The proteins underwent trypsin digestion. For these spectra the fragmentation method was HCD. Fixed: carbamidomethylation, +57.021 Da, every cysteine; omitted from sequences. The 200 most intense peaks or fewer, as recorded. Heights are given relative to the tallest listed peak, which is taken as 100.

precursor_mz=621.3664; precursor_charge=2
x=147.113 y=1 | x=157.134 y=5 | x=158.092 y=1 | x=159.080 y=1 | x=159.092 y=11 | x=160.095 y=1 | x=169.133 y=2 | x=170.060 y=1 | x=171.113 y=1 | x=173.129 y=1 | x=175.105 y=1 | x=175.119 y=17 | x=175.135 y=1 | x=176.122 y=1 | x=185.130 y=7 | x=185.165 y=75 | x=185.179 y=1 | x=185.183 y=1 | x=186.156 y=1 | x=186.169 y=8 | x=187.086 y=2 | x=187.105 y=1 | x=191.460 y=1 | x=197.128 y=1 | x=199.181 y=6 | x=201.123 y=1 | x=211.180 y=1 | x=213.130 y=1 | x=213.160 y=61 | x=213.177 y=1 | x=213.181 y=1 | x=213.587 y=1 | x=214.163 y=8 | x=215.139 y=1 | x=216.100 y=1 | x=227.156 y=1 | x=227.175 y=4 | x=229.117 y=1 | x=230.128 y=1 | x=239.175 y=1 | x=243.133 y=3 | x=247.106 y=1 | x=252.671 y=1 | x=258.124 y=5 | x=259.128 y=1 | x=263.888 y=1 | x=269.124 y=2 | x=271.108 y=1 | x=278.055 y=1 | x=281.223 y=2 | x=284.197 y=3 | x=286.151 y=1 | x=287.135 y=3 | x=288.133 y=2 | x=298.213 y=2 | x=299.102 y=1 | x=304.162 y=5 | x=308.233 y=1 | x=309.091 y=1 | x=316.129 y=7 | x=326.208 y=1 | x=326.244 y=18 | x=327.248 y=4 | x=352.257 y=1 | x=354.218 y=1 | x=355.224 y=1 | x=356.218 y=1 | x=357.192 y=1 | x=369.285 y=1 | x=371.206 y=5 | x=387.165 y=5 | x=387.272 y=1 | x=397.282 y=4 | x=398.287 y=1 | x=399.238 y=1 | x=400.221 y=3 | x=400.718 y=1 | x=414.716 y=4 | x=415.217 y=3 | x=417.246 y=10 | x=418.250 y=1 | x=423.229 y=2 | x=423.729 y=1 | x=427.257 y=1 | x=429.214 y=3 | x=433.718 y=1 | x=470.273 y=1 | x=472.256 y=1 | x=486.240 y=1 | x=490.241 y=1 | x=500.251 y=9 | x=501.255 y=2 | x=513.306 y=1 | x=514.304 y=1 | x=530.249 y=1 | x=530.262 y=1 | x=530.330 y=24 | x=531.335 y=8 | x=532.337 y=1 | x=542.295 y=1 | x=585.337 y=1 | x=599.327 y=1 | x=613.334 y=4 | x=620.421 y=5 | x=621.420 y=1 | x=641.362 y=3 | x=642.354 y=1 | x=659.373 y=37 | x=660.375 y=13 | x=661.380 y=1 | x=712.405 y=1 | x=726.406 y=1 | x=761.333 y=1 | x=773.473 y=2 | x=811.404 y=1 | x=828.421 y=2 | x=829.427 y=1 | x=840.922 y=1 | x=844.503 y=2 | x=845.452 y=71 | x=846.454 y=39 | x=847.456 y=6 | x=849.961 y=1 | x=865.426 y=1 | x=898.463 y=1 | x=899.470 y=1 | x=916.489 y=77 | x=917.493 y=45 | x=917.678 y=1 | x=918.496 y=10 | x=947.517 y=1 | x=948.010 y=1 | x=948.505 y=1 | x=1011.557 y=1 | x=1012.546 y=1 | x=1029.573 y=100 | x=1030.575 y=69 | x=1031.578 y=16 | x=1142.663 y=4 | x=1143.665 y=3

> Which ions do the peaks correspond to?
175.119 y1 +R
304.162 y2 +E
417.246 y3 +I
530.330 y4 +I
659.373 y5 +E
845.452 y6 +W
423.229 y6^2
916.489 y7 +A
1029.573 y8 +L
1142.663 y9 +I
213.160 b2 +VI
326.244 b3 +L
397.282 b4 +A
712.405 b6 +WE
158.092 y1-17
286.151 y2-18
287.135 y2-17
399.238 y3-18
400.221 y3-17
513.306 y4-17
641.362 y5-18
828.421 y6-17
414.716 y6-17^2
899.470 y7-17
1011.557 y8-18
1012.546 y8-17
308.233 b3-18
185.165 a2
369.285 a4
157.134 int. LA-28
185.130 int. LA
199.181 int. IL-28
215.139 int. EI-28
227.175 int. IL
230.128 int. AW-28
243.133 int. EI
258.124 int. AW
288.133 int. WE-28
298.213 int. ILA
316.129 int. WE
356.218 int. EII
371.206 int. LAW
387.165 int. AWE
429.214 int. WEI
500.251 int. LAWE
542.295 int. WEII
159.092 imm W
160.095 imm W isotope
176.122 y1 isotope
259.128 int. AW isotope
327.248 b3 isotope
398.287 b4 isotope
415.217 y6-17^2 isotope
418.250 y3 isotope
423.729 y6^2 isotope
501.255 int. LAWE isotope
531.335 y4 isotope
532.337 y4 2nd isotope
660.375 y5 isotope
661.380 y5 2nd isotope
829.427 y6-17 isotope
846.454 y6 isotope
847.456 y6 2nd isotope
917.493 y7 isotope
918.496 y7 2nd isotope
1030.575 y8 isotope
1031.578 y8 2nd isotope
1143.665 y9 isotope

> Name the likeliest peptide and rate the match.
VILAWEIIER
Confidence: 0.99
Not ruled out: none

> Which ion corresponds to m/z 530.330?
The peak at m/z 530.330 is y4: the last 4 residues (IIER), charge 1+.